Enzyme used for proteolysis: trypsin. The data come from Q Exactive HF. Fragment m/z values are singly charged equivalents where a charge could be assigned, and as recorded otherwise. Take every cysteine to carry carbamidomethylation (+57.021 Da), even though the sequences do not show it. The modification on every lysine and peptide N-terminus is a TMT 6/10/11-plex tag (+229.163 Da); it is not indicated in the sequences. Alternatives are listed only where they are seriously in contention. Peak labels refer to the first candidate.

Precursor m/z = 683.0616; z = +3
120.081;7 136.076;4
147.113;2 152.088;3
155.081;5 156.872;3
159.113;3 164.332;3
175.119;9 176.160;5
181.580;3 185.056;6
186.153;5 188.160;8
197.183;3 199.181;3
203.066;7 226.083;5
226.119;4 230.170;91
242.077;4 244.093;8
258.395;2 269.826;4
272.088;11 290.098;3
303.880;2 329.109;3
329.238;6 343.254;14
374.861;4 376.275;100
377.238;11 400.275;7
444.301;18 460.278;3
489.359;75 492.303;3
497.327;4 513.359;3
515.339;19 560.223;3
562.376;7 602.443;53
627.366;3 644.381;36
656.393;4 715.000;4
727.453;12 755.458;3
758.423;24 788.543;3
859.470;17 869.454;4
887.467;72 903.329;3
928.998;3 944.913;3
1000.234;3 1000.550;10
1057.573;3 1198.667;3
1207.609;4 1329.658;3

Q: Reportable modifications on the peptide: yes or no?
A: None to report.

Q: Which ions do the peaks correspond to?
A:
mz,ion
376.275,y1+
230.170,whole tag
489.359,y2+
887.467,b6+
602.443,y3+
644.381,b4+
758.423,b5+
515.339,b3+
444.301,b2+
859.470,a6+
343.254,b1+
272.088,internal-SDS-H2O
1000.550,b7+
244.093,internal-EN
203.066,internal-SD
185.056,internal-SD-H2O
226.083,internal-EN-H2O
869.454,b6-H2O+
497.327,b3-H2O+
1057.573,b8+
788.543,y5+
290.098,internal-SDS

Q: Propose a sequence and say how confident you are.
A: LTAENELGSDSVIIK (very high, 99%)

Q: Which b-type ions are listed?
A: b1, b2, b3, b4, b5, b6, b7 and b8.

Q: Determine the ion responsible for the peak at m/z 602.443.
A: Peak m/z 602.443 -> y3+: the last 3 residues (IIK), charge 1+.